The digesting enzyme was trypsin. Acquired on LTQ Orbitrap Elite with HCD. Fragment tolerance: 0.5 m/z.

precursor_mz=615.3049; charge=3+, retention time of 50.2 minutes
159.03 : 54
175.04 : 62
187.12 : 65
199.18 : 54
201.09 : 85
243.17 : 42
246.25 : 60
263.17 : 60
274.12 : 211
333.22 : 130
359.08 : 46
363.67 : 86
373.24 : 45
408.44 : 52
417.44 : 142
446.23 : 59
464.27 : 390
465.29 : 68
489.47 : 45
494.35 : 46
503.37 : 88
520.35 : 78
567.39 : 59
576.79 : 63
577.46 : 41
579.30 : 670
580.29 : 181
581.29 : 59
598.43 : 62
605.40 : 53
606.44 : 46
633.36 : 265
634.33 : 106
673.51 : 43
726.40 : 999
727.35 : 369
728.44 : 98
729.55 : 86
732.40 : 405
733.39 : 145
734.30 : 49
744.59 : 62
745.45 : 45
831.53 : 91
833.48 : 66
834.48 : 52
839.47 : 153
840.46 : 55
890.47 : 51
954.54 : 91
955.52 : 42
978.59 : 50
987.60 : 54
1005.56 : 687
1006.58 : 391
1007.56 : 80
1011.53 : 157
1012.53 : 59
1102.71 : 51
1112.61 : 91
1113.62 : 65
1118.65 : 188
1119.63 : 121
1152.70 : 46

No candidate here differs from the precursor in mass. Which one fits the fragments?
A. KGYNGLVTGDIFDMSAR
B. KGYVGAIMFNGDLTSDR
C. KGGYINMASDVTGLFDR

Best fit: A
Tally of matched b and y ions: 22 for A, 4 for B and 4 for C.

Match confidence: 99%
Fragment assignments: 726.40: y6, 1005.56: b10, 579.30: y5, 732.40: b7, 1006.58: b10 iso1, 464.27: y4, 727.35: y6 iso1, 633.36: b6 or b12^2+, 1118.65: b11, 580.29: y5 iso1, 1011.53: y9, 839.47: y7, 733.39: b7 iso1, 417.44: b8^2+, 333.22: y3, 1119.63: b11 iso1, 1112.61: y10, 954.54: y8, 503.37: b10^2+ or b5-17, 363.67: y6^2+, 520.35: b5, 465.29: y4 iso1, 833.48: b8, 1113.62: y10 iso1, 246.25: y2, 1012.53: y9 iso1, 840.46: y7 iso1, 987.60: b10-18, 605.40: a6, 890.47: b9, 494.35: b10-18^2+, 955.52: y8 iso1